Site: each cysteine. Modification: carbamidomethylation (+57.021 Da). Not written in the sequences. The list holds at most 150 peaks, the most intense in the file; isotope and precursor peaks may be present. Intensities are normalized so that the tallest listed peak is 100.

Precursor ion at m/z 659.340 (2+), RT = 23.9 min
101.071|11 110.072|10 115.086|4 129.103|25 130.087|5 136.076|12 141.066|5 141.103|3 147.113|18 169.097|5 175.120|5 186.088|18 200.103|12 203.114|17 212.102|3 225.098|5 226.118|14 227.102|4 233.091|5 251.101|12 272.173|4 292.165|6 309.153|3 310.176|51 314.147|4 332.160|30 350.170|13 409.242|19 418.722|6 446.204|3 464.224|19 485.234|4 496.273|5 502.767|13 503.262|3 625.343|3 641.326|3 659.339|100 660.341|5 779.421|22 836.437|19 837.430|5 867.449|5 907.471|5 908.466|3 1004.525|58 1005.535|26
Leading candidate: GGAQPAGPGPANAPR 0.99
Modifications: none | Calculated monoisotopic mass: 1316.6585 Da | Bonds covered: 8 of 14 | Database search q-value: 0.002 | Taxon: Dreissena polymorpha | Order not shown by the fragments: G1-A3, P8-G9, P10-A13
Fragment annotation: 659.34 (precursor^2), 1004.53 (y11), 1005.54 (y11 13C), 779.42 (y8), 836.44 (y9), 464.22 (b6-18), 186.09 (b3), 226.12 (int. PAG), 502.77 (y11^2), 101.07 (immonium Q), 418.72 (y9^2), 175.12 (y1), 907.47 (y10), 314.15 (b4), 272.17 (y2), 908.47 (y10 13C), 212.10 (int. GPG), 625.34 (y6)

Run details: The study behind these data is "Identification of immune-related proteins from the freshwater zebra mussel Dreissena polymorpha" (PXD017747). organism=Dreissena polymorpha. The study looks for immune proteins of the zebra mussel Dreissena polymorpha by exposing pooled hemolymph ex vivo for 4 h to the protozoan Cryptosporidium parvum or to RNA poly I:C (a virus mimic), against unexposed controls. Hemocytes and plasma were analysed separately by label-free shotgun proteomics, with five replicates per condition and compartment. The sample was digested using trypsin. The data come from Q Exactive HF.